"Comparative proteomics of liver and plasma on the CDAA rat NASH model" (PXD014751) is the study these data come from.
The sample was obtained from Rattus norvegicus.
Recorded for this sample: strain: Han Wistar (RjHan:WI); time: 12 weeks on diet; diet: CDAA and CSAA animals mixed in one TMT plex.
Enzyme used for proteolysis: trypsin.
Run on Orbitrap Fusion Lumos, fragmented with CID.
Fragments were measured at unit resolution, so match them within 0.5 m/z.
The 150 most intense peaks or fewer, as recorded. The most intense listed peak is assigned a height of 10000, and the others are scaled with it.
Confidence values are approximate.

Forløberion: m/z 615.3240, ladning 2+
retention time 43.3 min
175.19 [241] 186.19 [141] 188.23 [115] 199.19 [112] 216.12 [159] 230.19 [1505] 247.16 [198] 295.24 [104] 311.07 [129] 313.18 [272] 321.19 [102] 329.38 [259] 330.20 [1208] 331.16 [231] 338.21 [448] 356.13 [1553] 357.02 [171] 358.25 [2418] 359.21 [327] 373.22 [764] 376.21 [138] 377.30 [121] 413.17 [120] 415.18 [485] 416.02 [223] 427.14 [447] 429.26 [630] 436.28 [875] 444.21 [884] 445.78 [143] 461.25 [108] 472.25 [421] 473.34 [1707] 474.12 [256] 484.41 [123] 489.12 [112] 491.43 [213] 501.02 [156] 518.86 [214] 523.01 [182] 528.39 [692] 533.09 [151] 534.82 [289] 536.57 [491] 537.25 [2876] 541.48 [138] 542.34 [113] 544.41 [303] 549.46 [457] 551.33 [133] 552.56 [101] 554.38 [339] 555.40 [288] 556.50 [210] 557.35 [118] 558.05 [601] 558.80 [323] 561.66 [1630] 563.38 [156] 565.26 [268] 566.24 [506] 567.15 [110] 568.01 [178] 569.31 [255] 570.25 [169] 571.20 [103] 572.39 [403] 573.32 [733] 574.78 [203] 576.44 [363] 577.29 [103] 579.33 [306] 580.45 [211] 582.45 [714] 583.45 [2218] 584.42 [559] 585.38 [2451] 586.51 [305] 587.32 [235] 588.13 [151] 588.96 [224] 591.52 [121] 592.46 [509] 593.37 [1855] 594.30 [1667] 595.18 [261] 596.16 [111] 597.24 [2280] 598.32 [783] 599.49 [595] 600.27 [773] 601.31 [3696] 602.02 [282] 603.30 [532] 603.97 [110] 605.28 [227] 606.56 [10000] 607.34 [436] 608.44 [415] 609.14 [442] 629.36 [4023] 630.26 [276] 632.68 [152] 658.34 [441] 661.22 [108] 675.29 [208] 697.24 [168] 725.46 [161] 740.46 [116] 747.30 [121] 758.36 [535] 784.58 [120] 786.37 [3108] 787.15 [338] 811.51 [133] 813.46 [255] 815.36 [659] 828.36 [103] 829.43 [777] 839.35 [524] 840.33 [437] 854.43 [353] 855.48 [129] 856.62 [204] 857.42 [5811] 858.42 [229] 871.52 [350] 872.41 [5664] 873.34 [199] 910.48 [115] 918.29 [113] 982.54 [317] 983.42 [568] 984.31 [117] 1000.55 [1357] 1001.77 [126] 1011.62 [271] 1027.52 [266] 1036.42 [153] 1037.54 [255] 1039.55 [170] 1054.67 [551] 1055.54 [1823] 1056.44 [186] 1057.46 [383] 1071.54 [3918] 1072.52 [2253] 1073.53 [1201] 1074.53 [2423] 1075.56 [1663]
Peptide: (tmt)-QGGEGQAPTR
Probability: 0.99
Elemental formula: C47[13C]4H85N16[15N]O18 | Calculated monoisotopic mass: 1228.6363 Da | Precursor error: -2.3 ppm | Share of listed intensity explained: 44% | Bond coverage: 8 of 9 | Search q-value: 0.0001 | Organism: Rattus norvegicus | Measured neutral mass: 1228.633 Da | Cleavage: one end was not made by the enzyme | Order not fixed by the main ion series: P8-T9
Annotation: 606.56 is prec-H2O++; 857.42 is b7+; 872.41 is y9+; 629.36 is y6+; 601.31 is b4+; 786.37 is b6+; 358.25 is b1+; 1055.54 is b9+; 356.13 is y3-NH3+; 330.20 is a1+; 444.21 is y4+; 373.22 is y3+; 573.32 is a4+; 815.36 is y8+; 839.35 is b7-H2O+; 415.18 is b2+; 658.34 is b5+; 472.25 is b3+; 572.39 is y5+; 854.43 is y9-H2O+; 554.38 is y5-H2O+; 359.21 is b1+ isotope; 630.26 is y6+ isotope; 1037.54 is b9-H2O+; 175.19 is y1+; 858.42 is b7+ isotope; 873.34 is y9+ isotope; 1056.44 is b9+ isotope; 357.02 is y3-NH3+ isotope; 855.48 is y9-H2O+ isotope